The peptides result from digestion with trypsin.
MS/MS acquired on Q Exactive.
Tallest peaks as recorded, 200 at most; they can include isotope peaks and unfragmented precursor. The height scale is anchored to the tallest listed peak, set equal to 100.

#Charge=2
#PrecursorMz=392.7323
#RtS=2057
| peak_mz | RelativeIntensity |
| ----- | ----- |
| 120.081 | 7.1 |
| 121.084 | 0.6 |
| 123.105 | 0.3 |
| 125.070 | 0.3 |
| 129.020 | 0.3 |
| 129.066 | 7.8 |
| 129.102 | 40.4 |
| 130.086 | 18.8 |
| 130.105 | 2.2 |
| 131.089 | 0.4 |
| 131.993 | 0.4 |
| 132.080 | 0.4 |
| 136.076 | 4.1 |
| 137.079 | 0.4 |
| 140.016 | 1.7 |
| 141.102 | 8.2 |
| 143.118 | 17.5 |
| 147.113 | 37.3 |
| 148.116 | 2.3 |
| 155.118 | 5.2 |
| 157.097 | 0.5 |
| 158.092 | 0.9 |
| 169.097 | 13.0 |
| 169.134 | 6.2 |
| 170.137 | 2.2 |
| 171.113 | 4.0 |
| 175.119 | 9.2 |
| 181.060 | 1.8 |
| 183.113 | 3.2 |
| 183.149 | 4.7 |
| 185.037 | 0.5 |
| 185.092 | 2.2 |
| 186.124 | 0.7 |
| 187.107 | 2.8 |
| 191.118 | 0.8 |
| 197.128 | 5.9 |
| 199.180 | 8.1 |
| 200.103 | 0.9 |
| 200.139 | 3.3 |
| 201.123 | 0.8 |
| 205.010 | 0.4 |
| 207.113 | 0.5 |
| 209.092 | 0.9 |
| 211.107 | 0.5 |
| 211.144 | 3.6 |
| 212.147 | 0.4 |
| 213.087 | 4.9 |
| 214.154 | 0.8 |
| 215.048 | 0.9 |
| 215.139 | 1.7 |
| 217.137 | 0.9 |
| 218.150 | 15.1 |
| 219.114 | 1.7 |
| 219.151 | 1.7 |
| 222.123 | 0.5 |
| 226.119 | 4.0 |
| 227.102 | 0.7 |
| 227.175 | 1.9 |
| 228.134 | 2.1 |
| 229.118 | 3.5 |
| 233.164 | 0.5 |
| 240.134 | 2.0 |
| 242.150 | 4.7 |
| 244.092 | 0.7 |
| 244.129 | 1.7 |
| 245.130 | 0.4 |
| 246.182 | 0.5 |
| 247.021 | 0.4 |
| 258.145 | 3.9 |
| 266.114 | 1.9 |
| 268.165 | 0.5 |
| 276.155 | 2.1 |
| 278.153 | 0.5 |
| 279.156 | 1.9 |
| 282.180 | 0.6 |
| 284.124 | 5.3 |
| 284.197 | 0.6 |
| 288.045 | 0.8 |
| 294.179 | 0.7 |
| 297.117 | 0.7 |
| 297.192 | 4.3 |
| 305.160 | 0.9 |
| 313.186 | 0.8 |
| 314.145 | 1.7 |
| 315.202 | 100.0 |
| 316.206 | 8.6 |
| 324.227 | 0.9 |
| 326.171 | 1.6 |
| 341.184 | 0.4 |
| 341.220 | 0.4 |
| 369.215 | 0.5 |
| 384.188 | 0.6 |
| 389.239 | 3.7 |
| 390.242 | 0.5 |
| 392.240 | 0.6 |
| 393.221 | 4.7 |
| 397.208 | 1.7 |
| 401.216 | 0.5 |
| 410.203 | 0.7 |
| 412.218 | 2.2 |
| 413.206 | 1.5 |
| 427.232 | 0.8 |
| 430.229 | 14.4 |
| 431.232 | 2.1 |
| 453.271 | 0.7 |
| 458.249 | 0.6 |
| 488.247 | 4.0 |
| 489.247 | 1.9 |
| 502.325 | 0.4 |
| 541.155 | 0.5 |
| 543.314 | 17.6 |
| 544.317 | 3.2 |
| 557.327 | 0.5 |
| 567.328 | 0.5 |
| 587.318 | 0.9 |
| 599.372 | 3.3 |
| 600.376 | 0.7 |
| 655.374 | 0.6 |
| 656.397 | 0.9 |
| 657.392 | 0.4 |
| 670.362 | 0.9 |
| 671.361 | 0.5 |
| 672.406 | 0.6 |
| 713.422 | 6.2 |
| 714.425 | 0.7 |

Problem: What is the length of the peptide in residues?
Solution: Its length is 8 residues.

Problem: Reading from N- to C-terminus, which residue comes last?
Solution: It is lysine (K).

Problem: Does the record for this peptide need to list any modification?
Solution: No, none.

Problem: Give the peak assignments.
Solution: 147.113: y1 +K | 218.150: y2 +A | 315.202: y3 +P | 430.229: y4 +D | 543.314: y5 +I | 656.397: y6 +I | 713.422: y7 +G | 129.066: b2 +AG | 242.150: b3 +I | 129.102: y1-H2O | 130.086: y1-NH3 | 200.139: y2-H2O | 201.123: y2-NH3 | 297.192: y3-H2O | 412.218: y4-H2O | 413.206: y4-NH3 | 214.154: a3 | 141.102: internal PA-CO | 143.118: internal GI-CO | 169.097: internal PA | 171.113: internal GI | 185.092: internal DP-CO | 199.180: internal II-CO | 213.087: internal DP | 227.175: internal II | 229.118: internal ID | 284.124: internal DPA | 284.197: internal GII | 326.171: internal IDP | 397.208: internal IDPA | 130.105: y1-H2O M+1 | 131.089: y1-NH3 M+1 | 148.116: y1 M+1 | 316.206: y3 M+1 | 431.232: y4 M+1 | 544.317: y5 M+1 | 714.425: y7 M+1

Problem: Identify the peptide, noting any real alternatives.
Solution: AGIIDPAK
Assignment confidence: firm
Runners-up: none close